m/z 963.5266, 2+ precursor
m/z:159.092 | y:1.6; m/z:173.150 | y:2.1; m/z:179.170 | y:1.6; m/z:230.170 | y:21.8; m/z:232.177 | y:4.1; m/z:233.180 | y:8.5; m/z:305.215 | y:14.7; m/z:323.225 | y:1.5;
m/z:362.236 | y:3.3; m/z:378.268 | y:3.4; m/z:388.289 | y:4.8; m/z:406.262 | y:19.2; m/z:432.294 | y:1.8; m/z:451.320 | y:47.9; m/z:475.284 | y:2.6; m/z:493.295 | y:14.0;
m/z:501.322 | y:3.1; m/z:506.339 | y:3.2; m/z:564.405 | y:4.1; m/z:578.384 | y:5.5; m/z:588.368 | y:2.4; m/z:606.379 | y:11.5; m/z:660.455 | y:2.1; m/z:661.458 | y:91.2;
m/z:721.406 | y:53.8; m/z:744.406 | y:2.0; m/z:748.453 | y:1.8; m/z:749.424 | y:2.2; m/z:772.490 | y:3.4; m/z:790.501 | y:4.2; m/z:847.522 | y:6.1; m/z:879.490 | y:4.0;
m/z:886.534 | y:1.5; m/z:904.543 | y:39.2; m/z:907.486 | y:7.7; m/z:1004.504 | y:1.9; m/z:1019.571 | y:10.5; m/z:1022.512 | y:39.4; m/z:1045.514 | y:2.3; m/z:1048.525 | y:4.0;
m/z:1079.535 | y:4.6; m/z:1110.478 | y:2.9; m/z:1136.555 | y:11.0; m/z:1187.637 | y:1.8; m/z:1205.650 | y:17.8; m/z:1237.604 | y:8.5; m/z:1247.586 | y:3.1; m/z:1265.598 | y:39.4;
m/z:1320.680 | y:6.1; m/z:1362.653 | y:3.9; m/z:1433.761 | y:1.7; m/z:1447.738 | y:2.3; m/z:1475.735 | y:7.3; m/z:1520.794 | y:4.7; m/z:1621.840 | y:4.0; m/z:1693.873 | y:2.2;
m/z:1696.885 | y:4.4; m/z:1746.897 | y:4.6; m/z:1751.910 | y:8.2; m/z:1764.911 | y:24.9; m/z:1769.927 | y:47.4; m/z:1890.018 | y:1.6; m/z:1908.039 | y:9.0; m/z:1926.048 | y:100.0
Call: [TMTpro]-TSLDWDGGEPLK[TMTpro] (high)
Modifications: a TMTpro tag on the N-terminus and a TMTpro tag on K12
Explained intensity: 77%
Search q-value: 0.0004
Protein: Protein cordon-bleu (LOC103055517, A0A9F2N4H5)
Assignments:
159.092,imm W
305.215,cleaved tag
378.268,a1
406.262,b1
451.320,y1
475.284,b2-H2O
493.295,b2
564.405,y2
578.384,a3
588.368,b3-H2O
606.379,b3
661.458,y3
721.406,b4
772.490,y4-H2O
790.501,y4
847.522,y5
879.490,a5
886.534,y6-H2O
904.543,y6
907.486,b5
1004.504,b6-H2O
1019.571,y7
1022.512,b6
1079.535,b7
1136.555,b8
1187.637,y8-H2O
1205.650,y8
1237.604,a9
1247.586,b9-H2O
1265.598,b9
1320.680,y9
1362.653,b10
1433.761,y10
1447.738,a11
1475.735,b11
1520.794,y11
1926.048,parent

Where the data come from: Species sampled: Python bivittatus. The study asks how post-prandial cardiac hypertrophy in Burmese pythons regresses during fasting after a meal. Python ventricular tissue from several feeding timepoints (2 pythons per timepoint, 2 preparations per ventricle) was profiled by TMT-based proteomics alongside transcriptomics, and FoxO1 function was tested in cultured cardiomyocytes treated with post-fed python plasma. Sample conditions: material: heart ventricle tissue; mixed: pooled feeding timepoints (TMT multiplex). The proteins underwent trypsin digestion. Analysis was carried out on Q Exactive HF-X. Note that fragments of known charge are reported as if singly charged.